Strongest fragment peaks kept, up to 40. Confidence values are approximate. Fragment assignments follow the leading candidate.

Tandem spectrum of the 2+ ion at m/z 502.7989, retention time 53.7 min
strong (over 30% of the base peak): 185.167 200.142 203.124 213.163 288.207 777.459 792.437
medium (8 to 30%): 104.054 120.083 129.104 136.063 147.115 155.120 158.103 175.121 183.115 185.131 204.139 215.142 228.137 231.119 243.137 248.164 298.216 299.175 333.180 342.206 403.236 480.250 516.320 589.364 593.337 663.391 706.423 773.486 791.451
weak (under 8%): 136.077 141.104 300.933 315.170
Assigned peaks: [(120.08, "imm F"), (175.12, "y1"), (185.17, "a2"), (213.16, "b2"), (215.14, "internal-IE-28"), (243.14, "internal-IE"), (288.21, "y2"), (342.21, "b3"), (403.24, "y3"), (516.32, "y4"), (663.39, "y5"), (792.44, "y6")]
Shortlist:
- VIEFIN[+0.9840]LR | very strong
Formula: C47H77N11O13
Mass error: +12.9 ppm
Bond coverage: 6 of 7
Order not shown by the fragments: V1-I2

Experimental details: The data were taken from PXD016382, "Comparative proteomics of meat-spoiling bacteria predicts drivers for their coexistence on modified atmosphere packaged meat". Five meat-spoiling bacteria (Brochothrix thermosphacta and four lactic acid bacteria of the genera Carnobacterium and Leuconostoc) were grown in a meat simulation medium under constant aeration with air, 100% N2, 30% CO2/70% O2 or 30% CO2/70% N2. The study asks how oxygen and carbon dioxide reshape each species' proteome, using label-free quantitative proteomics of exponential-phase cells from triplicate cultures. Sample details: material: bacterial cells; medium: meat simulation medium; time: exponential growth phase. The digesting enzyme was trypsin. The measurements used Q Exactive HF-X as the mass spectrometer and HCD for fragmentation.